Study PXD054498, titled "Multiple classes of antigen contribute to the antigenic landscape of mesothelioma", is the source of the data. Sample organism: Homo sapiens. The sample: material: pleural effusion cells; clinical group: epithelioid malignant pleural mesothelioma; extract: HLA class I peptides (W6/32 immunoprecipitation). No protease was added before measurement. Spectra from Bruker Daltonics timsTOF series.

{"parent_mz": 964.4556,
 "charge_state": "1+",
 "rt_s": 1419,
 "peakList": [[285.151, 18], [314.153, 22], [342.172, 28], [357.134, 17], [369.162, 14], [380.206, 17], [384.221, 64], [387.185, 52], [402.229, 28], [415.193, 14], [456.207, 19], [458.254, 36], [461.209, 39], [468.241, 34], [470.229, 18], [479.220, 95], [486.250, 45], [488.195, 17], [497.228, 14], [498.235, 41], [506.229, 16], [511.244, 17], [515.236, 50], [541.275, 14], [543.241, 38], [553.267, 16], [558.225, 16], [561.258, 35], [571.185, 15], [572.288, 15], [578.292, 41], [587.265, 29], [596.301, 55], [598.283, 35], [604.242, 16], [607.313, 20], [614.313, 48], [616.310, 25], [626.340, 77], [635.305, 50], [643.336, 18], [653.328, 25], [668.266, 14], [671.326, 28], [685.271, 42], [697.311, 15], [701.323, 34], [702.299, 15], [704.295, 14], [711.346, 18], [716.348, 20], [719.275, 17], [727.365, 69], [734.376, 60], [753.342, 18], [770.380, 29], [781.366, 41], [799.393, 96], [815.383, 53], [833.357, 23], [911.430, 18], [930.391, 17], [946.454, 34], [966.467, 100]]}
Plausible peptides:
1. TEVGVQGGAF - high, 90%
PTMs: none
Molecular formula: C42H65N11O15
Calculated mass: 963.4662 Da
Mass error: -18.5 ppm
Share of listed intensity explained: 44%
Cleavages seen: 7 of 9
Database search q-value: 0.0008
Protein match: EH domain-containing protein 2 (EHD2, Q9NZN4)
Protein positions: 405-414
Order not shown by the fragments: T1-E2, G8-A9
Peak annotations:
m/z 285.151: int. GVQ
m/z 342.172: int. GVQG
m/z 384.221: int. VGVQ
m/z 387.185: b(4)
m/z 458.254: a(5)
m/z 468.241: b(5)-H2O
m/z 479.220: y(5)
m/z 486.250: b(5)
m/z 561.258: y(6)-NH3
m/z 578.292: y(6)
m/z 596.301: b(6)-H2O
m/z 614.313: b(6)
m/z 635.305: y(7)
m/z 643.336: a(7)
m/z 653.328: b(7)-H2O
m/z 671.326: b(7)
m/z 711.346: b(8)-NH3
m/z 734.376: y(8)
m/z 781.366: b(9)-H2O
m/z 799.393: b(9)
m/z 946.454: p-H2O